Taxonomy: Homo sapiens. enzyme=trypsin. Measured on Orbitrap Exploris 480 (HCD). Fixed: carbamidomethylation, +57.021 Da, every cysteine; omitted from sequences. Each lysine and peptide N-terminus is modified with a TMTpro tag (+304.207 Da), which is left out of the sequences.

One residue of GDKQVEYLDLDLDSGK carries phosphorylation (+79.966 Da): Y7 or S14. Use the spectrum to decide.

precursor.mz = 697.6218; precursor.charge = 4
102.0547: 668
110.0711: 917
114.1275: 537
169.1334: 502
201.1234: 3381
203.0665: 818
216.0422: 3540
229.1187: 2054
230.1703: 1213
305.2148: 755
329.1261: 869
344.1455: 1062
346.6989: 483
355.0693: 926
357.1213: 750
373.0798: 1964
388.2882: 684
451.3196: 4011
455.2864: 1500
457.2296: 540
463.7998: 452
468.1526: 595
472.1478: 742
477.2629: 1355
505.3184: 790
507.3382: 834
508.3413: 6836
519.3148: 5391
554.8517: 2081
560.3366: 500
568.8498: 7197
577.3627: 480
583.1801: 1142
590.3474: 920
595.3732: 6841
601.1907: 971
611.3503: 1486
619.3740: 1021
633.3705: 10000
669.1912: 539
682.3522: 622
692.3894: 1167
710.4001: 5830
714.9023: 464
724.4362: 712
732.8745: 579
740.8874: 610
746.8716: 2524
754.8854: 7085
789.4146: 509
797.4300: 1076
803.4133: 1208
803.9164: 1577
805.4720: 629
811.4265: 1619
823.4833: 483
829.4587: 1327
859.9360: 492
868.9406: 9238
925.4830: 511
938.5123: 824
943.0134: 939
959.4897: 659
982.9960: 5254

Localized to Y7: GDKQVEY(+79.97)LDLDLDSGK. The signal assigned to y3 at 595.3732, b7^2 at 754.8854 and b9^2 at 868.9406 is compatible with Y7 and not with S14.

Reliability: high
Fragment annotation: 451.3196 = y1 +K | 508.3413 = y2 +G | 595.3732 = y3 +S | 710.4001 = y4 +D | 823.4833 = y5 +L | 938.5123 = y6 +D | 477.2629 = b2 +GD | 455.2864 = b3^2 +K | 519.3148 = b4^2 +Q | 568.8498 = b5^2 +V | 633.3705 = b6^2 +E | 754.8854 = b7^2 +Y(+79.97) | 811.4265 = b8^2 +L | 868.9406 = b9^2 +D | 925.4830 = b10^2 +L | 982.9960 = b11^2 +D | 577.3627 = y3-H2O | 692.3894 = y4-H2O | 346.6989 = y4-H2O^2 | 805.4720 = y5-H2O | 560.3366 = b5-NH3^2 | 859.9360 = b9-H2O^2 | 201.1234 = internal VE-CO | 203.0665 = internal DS | 229.1187 = internal VE | 329.1261 = internal Y(+79.97)L-CO | 344.1455 = internal DLD | 355.0693 = internal EY(+79.97)-H2O | 357.1213 = internal Y(+79.97)L | 373.0798 = internal EY(+79.97) | 457.2296 = internal LDLD | 472.1478 = internal VEY(+79.97) | 601.1907 = internal EY(+79.97)LD | 102.0547 = immonium E | 216.0422 = immonium Y(ph) | 305.2148 = tag ion